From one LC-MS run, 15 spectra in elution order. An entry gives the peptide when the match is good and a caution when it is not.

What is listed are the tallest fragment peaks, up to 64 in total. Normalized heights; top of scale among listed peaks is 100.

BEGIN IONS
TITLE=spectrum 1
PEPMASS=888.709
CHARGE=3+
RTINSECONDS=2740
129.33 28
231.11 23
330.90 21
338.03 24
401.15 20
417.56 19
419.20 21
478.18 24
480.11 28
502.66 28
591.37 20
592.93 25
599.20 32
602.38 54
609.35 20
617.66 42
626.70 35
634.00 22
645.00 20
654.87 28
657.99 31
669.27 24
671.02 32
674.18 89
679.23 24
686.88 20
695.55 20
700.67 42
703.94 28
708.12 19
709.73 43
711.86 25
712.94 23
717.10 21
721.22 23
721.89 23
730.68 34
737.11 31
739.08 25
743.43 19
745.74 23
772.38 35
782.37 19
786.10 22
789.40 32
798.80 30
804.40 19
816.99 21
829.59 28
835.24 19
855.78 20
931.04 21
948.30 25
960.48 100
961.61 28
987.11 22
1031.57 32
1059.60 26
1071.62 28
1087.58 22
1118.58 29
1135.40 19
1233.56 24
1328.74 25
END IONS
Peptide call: RKSDDDDDGNDNEEVGNDGPTANSK
Reliability: firm
Also possible: -
Annotation:
419.20 → y4+
338.03 → y7++
789.40 → y8+
960.48 → y10+
1059.60 → y11+
602.38 → b5+
502.66 → b9++
1118.58 → b10+
1233.56 → b11+
739.08 → b13++
987.11 → b18-H2O++
804.40 → a7+
617.66 → y6+ or b11++
674.18 → b12++ or y7+
961.61 → y10+ isotope

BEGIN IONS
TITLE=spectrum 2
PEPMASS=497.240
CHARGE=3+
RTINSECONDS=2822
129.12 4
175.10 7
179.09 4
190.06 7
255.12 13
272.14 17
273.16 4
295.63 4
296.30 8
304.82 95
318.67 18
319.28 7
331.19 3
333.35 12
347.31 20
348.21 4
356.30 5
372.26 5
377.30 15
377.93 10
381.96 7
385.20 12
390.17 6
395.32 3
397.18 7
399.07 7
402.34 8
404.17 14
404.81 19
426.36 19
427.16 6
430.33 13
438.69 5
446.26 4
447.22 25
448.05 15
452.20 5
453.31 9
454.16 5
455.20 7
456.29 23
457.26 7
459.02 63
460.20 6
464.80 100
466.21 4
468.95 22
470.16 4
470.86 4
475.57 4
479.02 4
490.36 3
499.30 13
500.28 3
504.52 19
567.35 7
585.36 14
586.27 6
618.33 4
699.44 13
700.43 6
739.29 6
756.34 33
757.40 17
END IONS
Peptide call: RSSVS[+79.9663]HGNEAIPR
Reliability: firm
Also possible: -
Annotation:
175.10 → y1+
272.14 → y2+
385.20 → y3+
456.29 → y4+
585.36 → y5+
699.44 → y6+
756.34 → y7+
447.22 → y8++
331.19 → b3+
430.33 → b4+
453.31 → b8++
255.12 → y2-NH3+
567.35 → y5-H2O+
618.33 → y12-H3PO4++
499.30 → b5-H3PO4+
318.67 → b6-H3PO4++
347.31 → b7-H3PO4++
404.17 → b8-H3PO4++
468.95 → b9-H3PO4++
504.52 → b10-H3PO4++
129.12 → a1+
464.80 → p-H3PO4+++
457.26 → y4+ isotope
500.28 → b5-H3PO4+ isotope
586.27 → y5+ isotope
700.43 → y6+ isotope
757.40 → y7+ isotope

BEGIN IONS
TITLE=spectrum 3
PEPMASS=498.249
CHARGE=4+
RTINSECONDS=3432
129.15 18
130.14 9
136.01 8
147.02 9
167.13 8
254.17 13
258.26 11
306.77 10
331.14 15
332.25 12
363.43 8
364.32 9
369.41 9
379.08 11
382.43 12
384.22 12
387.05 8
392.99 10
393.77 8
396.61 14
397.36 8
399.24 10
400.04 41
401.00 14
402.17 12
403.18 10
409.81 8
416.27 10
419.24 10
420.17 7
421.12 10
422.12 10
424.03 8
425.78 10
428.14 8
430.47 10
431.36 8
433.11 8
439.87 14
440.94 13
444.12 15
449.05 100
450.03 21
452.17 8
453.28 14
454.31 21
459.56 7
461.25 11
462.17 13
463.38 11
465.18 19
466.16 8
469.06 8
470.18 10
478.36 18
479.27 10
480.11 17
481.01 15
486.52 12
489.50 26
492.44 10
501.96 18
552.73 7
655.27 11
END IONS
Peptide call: RPSHPLS[+79.9663]PDHSSPIAPSK
Reliability: good
Also possible: -
Annotation:
147.02 → y1+
331.14 → y3+
462.17 → y9++
254.17 → b2+
478.36 → b4+
129.15 → a1+ or y1-H2O+

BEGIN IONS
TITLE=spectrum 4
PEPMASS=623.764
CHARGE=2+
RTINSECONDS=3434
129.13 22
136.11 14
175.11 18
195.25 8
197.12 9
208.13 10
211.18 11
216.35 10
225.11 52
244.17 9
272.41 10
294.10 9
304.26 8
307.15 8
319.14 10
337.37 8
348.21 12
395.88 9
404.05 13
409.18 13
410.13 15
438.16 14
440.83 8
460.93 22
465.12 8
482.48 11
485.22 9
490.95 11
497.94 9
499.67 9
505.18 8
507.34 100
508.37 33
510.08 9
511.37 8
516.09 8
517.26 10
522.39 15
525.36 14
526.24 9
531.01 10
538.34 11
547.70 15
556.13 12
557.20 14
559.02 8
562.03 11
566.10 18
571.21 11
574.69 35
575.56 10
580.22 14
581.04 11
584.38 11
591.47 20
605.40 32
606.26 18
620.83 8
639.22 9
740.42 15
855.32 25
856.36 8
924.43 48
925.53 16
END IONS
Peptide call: SHS[+79.9663]DTTLSYR
Reliability: firm
Also possible: -
Annotation:
175.11 → y1+
538.34 → y4+
639.22 → y5+
740.42 → y6+
855.32 → y7+
225.11 → b2+
924.43 → y8-H3PO4+
294.10 → b3-H3PO4+
409.18 → b4-H3PO4+
197.12 → a2+
580.22 → y9++ or a5+
574.69 → p-H3PO4++
136.11 → Imm-Y
856.36 → y7+ isotope
925.53 → y8-H3PO4+ isotope

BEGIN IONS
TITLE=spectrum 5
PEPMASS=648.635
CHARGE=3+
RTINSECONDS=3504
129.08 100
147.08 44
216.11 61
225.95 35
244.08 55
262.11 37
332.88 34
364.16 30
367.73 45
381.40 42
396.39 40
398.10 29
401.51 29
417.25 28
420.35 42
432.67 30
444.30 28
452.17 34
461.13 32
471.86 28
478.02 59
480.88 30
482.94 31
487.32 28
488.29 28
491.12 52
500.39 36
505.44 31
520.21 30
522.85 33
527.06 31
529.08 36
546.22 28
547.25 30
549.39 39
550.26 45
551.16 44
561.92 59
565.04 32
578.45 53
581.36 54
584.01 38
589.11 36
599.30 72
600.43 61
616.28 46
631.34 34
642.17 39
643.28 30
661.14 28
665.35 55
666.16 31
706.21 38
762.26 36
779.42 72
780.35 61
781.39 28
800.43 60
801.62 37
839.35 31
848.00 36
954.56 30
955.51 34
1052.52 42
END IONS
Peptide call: SKPSSPT[+79.9663]ATDINSSASASR
Reliability: speculative
Also possible: SKPSSPTAT[+79.9663]DINSSASASR [speculative]; SKPSS[+79.9663]PTATDINSSASASR [speculative]; SKPS[+79.9663]SPTATDINSSASASR [speculative]
Localization is not certain.
Annotation for the first candidate:
262.11 → y2+
420.35 → y4+
491.12 → y5+
578.45 → y6+
665.35 → y7+
779.42 → y8+
216.11 → b2+
487.32 → b5+
1052.52 → b10+
527.06 → b10++
954.56 → b10-H3PO4+
478.02 → b10-H3PO4++
546.22 → y11-H2O++ or y11-NH3++
616.28 → p-H3PO4+++
666.16 → y7+ isotope

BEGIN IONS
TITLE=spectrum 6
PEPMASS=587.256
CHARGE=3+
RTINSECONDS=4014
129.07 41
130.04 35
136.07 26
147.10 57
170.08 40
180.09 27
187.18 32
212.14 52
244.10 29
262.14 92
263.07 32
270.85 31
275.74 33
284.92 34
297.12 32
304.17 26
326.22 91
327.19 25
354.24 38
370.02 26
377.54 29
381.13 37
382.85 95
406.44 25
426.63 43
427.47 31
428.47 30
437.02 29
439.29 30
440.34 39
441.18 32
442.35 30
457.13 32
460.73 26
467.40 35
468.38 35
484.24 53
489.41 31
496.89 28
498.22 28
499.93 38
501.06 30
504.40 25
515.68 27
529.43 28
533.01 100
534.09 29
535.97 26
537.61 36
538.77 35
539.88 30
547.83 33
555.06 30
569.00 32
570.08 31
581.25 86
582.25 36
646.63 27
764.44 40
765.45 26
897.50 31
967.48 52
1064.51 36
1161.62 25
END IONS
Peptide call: TS[+79.9663]AQMPPPHENIDDK
Reliability: tentative
Also possible: T[+79.9663]SAQMPPPHENIDDK [tentative]
Localization is not certain.
Annotation for the first candidate:
147.10 → y1+
262.14 → y2+
967.48 → y8+
484.24 → y8++
1064.51 → y9+
533.01 → y9++
1161.62 → y10+
646.63 → y11++
498.22 → y13+++
129.07 → y1-H2O+
244.10 → y2-H2O+
555.06 → p-H3PO4+++

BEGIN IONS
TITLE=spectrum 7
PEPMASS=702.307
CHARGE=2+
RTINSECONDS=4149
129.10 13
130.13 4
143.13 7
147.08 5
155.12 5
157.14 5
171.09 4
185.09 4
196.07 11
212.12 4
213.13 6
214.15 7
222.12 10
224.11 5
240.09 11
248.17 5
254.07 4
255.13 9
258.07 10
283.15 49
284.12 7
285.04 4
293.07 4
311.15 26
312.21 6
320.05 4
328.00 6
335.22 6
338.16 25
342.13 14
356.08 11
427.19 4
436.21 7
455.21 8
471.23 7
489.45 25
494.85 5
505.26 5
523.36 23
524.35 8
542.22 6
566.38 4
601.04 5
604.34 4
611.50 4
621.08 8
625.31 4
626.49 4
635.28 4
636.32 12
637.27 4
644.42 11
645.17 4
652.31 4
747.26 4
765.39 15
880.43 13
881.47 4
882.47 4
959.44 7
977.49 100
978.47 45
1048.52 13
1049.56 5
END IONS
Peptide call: SS[+79.9663]TAPDEISTSTK
Reliability: tentative
Also possible: S[+79.9663]STAPDEISTSTK [tentative]
Localization is not certain.
Annotation for the first candidate:
147.08 → y1+
248.17 → y2+
335.22 → y3+
436.21 → y4+
523.36 → y5+
636.32 → y6+
765.39 → y7+
880.43 → y8+
977.49 → y9+
489.45 → y9++
1048.52 → y10+
255.13 → b2+
356.08 → b3+
427.19 → b4+
129.10 → y1-H2O+
505.26 → y5-H2O+
959.44 → y9-H2O+
157.14 → b2-H3PO4+
258.07 → b3-H3PO4+
338.16 → b3-H2O+
328.00 → a3+
524.35 → y5+ isotope
637.27 → y6+ isotope
978.47 → y9+ isotope
1049.56 → y10+ isotope

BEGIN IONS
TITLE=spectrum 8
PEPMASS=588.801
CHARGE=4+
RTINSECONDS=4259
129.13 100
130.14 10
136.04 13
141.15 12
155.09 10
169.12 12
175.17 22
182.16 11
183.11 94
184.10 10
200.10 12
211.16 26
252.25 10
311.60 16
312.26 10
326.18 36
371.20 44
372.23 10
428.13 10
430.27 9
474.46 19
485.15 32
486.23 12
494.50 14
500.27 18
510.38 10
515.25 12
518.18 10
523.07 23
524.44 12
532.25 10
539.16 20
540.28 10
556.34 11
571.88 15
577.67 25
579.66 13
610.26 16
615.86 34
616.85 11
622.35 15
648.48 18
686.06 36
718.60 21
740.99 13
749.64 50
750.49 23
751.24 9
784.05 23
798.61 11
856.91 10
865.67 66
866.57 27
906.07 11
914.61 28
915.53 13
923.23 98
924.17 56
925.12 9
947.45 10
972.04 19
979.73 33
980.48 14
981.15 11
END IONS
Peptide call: KAPIDYS[+79.9663]PSRPLPNNHNPVR
Reliability: fair
Also possible: KAPIDY[+79.9663]SPSRPLPNNHNPVR [speculative]
Localization is not certain.
Annotation for the first candidate:
175.17 → y1+
371.20 → y3+
485.15 → y4+
622.35 → y5+
947.45 → y8+
579.66 → y10++
749.64 → y13++
914.61 → y15++
972.04 → y16++
686.06 → y17+++
200.10 → b2+
784.05 → y14-H3PO4++
923.23 → y16-H3PO4++
615.86 → y16-H3PO4+++
979.73 → y17-H3PO4++
182.16 → b2-H2O+
183.11 → b2-NH3+
428.13 → b7++ or b8-H3PO4++
865.67 → b15++ or y15-H3PO4++
136.04 → Imm-Y
372.23 → y3+ isotope
486.23 → y4+ isotope

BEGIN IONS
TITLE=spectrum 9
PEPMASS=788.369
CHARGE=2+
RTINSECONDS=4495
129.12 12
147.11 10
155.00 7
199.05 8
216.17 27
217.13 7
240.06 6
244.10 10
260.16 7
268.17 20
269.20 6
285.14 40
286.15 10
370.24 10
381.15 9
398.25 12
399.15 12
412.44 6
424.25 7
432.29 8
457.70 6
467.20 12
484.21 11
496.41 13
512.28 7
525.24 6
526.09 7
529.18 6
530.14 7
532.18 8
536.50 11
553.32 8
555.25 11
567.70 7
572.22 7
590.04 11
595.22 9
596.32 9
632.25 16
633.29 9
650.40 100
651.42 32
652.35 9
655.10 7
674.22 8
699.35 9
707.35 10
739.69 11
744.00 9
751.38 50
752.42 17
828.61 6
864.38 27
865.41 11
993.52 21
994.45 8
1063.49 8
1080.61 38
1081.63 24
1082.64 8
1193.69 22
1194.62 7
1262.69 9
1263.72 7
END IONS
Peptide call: SQS[+79.9663]LSEITPGPHSR
Reliability: good
Also possible: -
Annotation:
496.41 → y4+
553.32 → y5+
650.40 → y6+
751.38 → y7+
864.38 → y8+
993.52 → y9+
1080.61 → y10+
1193.69 → y11+
216.17 → b2+
244.10 → y2-H2O+
1262.69 → y12-H3PO4+
199.05 → b2-NH3+
285.14 → b3-H3PO4+
398.25 → b4-H3PO4+
828.61 → b8-H3PO4+
555.25 → a5+
632.25 → y6-H2O+ or y12-H3PO4++
1063.49 → b10-NH3+ or y10-NH3+
739.69 → p-H3PO4++
651.42 → y6+ isotope
752.42 → y7+ isotope
865.41 → y8+ isotope
994.45 → y9+ isotope
1081.63 → y10+ isotope
1194.62 → y11+ isotope
1263.72 → y12-H3PO4+ isotope

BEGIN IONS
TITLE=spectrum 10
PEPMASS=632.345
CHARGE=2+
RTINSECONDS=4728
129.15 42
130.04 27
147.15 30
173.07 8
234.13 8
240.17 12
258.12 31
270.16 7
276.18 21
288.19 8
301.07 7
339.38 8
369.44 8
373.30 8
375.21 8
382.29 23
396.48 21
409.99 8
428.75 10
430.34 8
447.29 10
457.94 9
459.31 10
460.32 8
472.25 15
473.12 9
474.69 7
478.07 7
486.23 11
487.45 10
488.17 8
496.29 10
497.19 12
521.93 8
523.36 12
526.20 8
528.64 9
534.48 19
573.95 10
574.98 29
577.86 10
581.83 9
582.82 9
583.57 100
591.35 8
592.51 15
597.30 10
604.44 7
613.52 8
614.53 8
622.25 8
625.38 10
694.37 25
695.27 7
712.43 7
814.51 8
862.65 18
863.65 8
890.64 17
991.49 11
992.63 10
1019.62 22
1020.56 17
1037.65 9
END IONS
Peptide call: RILIES[+79.9663]PVEK
Reliability: firm
Also possible: -
Annotation:
147.15 → y1+
276.18 → y2+
375.21 → y3+
472.25 → y4+
270.16 → b2+
496.29 → b4+
625.38 → b5+
258.12 → y2-H2O+
622.25 → y5-NH3+
694.37 → b6-H3PO4+
890.64 → b8-H3PO4+
1019.62 → b9-H3PO4+
129.15 → a1+
583.57 → p-H3PO4++
695.27 → b6-H3PO4+ isotope
1020.56 → b9-H3PO4+ isotope

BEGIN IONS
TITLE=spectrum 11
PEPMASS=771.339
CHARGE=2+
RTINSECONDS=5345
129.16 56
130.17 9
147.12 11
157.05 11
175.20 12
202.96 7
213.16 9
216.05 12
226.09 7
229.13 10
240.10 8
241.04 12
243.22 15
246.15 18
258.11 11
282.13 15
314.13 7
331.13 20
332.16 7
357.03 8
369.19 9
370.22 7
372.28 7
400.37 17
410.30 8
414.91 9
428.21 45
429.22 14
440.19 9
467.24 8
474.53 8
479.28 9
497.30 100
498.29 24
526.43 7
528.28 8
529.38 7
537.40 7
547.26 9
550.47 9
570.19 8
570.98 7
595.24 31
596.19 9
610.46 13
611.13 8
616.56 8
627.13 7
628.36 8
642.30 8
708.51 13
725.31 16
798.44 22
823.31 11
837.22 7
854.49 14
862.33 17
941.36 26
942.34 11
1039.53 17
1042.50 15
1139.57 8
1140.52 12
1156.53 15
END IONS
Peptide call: GVMNTSEDLPS[+79.9663]PSK
Reliability: good
Also possible: -
Annotation:
147.12 → y1+
331.13 → y3+
498.29 → y4+
595.24 → y5+
708.51 → y6+
823.31 → y7+
1039.53 → y9+
1140.52 → y10+
157.05 → b2+
314.13 → y3-NH3+
400.37 → y4-H3PO4+
497.30 → y5-H3PO4+
610.46 → y6-H3PO4+
854.49 → y8-H3PO4+
428.21 → y8-H3PO4++
1042.50 → y10-H3PO4+
1156.53 → y11-H3PO4+
129.16 → a2+
596.19 → y5+ isotope

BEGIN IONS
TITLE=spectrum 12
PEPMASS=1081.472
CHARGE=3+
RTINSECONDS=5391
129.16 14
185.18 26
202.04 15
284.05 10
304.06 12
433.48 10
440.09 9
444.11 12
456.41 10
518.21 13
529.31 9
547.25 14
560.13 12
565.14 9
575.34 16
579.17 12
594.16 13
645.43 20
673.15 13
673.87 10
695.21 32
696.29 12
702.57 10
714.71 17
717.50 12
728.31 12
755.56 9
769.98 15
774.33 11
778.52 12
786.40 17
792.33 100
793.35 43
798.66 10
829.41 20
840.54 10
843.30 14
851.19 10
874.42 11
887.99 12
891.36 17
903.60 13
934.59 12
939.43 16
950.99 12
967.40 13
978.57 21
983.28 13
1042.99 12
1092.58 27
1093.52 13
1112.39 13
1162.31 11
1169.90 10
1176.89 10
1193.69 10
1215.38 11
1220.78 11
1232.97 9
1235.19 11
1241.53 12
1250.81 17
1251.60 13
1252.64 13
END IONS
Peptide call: TGS[+79.9663]PHLPQGTMDAEQTNM[+15.9949]GTNSVPTSSASSR
Reliability: tentative
Also possible: T[+79.9663]GSPHLPQGTM[+15.9949]DAEQTNMGTNSVPTSSASSR [speculative]; T[+79.9663]GSPHLPQGTMDAEQTNM[+15.9949]GTNSVPTSSASSR [speculative]
Localization is not certain.
Annotation for the first candidate:
594.16 → y6+
695.21 → y7+
792.33 → y8+
891.36 → y9+
978.57 → y10+
1092.58 → y11+
1193.69 → y12+
560.13 → b5+
673.15 → b6+
774.33 → y8-H2O+
575.34 → b6-H3PO4+
874.42 → b17-H3PO4++ or y9-NH3+
1176.89 → b23-H3PO4++ or b22++
696.29 → y7+ isotope
793.35 → y8+ isotope
1093.52 → y11+ isotope

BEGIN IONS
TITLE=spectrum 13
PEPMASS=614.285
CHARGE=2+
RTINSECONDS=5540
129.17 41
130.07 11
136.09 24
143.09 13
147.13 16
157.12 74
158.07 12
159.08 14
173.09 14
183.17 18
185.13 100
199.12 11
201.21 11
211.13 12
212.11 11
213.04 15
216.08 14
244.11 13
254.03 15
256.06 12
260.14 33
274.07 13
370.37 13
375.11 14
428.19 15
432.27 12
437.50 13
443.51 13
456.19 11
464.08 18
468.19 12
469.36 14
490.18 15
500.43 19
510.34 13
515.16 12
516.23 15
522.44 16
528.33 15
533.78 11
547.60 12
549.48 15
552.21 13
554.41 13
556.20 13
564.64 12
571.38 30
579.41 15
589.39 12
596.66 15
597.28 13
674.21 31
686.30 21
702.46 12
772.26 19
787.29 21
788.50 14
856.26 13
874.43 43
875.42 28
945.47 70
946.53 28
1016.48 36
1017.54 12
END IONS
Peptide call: IAASLS[+79.9663]DDDLK
Reliability: firm
Also possible: -
Annotation:
147.13 → y1+
260.14 → y2+
375.11 → y3+
490.18 → y4+
772.26 → y6+
522.44 → y9++
185.13 → b2+
256.06 → b3+
456.19 → b5+
129.17 → y1-H2O+
674.21 → y6-H3PO4+
787.29 → y7-H3PO4+
874.43 → y8-H3PO4+
945.47 → y9-H3PO4+
1016.48 → y10-H3PO4+
157.12 → a2+
875.42 → y8-H3PO4+ isotope
946.53 → y9-H3PO4+ isotope
1017.54 → y10-H3PO4+ isotope

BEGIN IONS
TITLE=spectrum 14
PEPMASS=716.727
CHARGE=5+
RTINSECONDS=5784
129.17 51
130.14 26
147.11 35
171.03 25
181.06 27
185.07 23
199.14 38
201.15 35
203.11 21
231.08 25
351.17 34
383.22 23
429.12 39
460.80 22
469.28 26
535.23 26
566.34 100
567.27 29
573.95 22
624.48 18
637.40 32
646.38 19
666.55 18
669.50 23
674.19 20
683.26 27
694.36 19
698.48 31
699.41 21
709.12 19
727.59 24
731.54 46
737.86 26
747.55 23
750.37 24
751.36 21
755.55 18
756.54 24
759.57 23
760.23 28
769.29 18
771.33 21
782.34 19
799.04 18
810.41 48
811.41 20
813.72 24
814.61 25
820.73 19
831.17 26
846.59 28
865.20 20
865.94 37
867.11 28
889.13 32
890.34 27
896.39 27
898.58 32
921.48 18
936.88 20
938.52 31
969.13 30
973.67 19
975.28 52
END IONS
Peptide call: ES[+79.9663]DDLDDVSLNHDERRPSSGEAHQFQALGFK
Reliability: tentative
Also possible: ESDDLDDVS[+79.9663]LNHDERRPSSGEAHQFQALGFK [speculative]; ESDDLDDVSLNHDERRPSS[+79.9663]GEAHQFQALGFK [speculative]; ESDDLDDVSLNHDERRPS[+79.9663]SGEAHQFQALGFK [speculative]
Localization is not certain.
Annotation for the first candidate:
147.11 → y1+
351.17 → y3+
535.23 → y5+
810.41 → y7+
938.52 → y8+
573.95 → y10++
129.17 → y1-H2O+
921.48 → y8-NH3+
199.14 → b2-H3PO4+
429.12 → b4-H3PO4+
811.41 → y7+ isotope

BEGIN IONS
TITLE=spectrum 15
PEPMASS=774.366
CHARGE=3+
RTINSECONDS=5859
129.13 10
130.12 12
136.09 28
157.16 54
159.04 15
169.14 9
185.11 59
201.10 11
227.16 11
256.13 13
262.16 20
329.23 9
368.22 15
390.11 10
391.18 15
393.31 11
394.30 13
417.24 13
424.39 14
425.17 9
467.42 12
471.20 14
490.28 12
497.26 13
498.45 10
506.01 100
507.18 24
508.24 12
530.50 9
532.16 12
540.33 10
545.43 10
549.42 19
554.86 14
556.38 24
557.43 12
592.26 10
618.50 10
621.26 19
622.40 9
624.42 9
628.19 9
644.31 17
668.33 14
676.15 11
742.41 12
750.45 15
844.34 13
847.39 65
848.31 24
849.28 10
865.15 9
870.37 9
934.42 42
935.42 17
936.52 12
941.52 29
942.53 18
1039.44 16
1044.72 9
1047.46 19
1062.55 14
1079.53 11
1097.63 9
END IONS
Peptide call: RKT[+79.9663]VC[+57.0215]GTIDYLSPEMVESR
Reliability: tentative
Also possible: RKTVC[+57.0215]GT[+79.9663]IDYLSPEMVESR [tentative]
Localization is not certain.
Annotation for the first candidate:
262.16 → y2+
391.18 → y3+
490.28 → y4+
621.26 → y5+
750.45 → y6+
847.39 → y7+
424.39 → y7++
934.42 → y8+
1047.46 → y9+
556.38 → b9++
157.16 → y1-H2O+
368.22 → b3-H3PO4+
185.11 → b3-H3PO4++
393.31 → b7-H3PO4++
129.13 → a1+
136.09 → Imm-Y
622.40 → y5+ isotope
848.31 → y7+ isotope
935.42 → y8+ isotope

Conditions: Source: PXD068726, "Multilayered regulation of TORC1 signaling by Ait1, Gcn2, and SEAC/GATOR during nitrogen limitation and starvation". The sample comes from Saccharomyces cerevisiae. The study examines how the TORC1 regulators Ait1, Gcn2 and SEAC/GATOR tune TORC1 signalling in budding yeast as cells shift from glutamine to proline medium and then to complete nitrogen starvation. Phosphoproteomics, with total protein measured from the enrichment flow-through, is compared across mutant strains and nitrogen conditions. Enzyme: trypsin. Spectra were acquired on Orbitrap Fusion Lumos. Expect fragment mass errors of up to 0.5 m/z.